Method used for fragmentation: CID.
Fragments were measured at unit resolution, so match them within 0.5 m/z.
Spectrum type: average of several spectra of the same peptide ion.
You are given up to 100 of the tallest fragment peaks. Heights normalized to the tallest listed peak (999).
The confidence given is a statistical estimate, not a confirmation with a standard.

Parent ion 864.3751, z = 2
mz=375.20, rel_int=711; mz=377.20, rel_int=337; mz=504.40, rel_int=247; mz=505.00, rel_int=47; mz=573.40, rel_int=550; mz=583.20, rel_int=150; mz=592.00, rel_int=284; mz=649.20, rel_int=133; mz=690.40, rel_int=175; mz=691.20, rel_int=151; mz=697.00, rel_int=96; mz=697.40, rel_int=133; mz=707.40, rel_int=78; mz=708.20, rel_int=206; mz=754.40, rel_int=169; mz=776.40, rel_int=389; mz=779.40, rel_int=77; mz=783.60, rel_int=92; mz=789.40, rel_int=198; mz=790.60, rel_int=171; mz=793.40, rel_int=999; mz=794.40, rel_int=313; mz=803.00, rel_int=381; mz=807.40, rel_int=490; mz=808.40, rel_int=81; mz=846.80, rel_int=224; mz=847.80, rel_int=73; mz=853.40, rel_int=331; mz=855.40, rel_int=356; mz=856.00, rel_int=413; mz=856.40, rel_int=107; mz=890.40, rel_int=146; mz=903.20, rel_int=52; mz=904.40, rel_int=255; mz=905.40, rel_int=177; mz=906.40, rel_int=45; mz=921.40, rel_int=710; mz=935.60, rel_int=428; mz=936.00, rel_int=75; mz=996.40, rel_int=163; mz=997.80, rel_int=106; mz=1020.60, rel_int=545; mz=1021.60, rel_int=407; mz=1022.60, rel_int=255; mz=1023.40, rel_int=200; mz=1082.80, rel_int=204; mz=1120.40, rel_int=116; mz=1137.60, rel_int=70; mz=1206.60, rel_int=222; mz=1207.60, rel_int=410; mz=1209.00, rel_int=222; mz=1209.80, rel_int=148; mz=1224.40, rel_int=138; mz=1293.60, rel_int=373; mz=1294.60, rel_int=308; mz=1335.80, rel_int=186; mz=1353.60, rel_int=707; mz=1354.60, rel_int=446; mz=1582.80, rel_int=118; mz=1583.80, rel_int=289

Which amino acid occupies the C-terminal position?
K (lysine).

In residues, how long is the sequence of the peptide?
The peptide is 16 residues long.

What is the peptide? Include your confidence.
GYDVSGEVQSDSEPMK (high, 99%)

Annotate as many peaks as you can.
y7: 793.40
y3: 375.20
y8: 921.40
b13: 1353.60
y9: 1020.60
b8: 807.40
b13 isotope: 1354.60
b9: 935.60
y9 isotope: 1021.60
y12: 1293.60
p-H2O 2+: 855.40
y7 isotope: 794.40
y12 isotope: 1294.60
y8-NH3: 904.40
y4: 504.40
y11: 1206.60
b7: 708.20
b8-H2O: 789.40
y8-NH3 isotope: 905.40
b7-H2O: 690.40
y14 2+: 754.40
b12: 1224.40
b11-NH3: 1120.40
y13 2+: 697.00
b8 isotope: 808.40
a8: 779.40
b11: 1137.60
y8-H2O: 903.20

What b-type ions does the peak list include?
b7, b8, b9, b11, b12 and b13.

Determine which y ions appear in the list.
y3, y4, y7, y8, y9, y11, y12, y13 and y14.

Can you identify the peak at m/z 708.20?
It is b7 at m/z 708.20: the first 7 residues (GYDVSGE), charge 1+.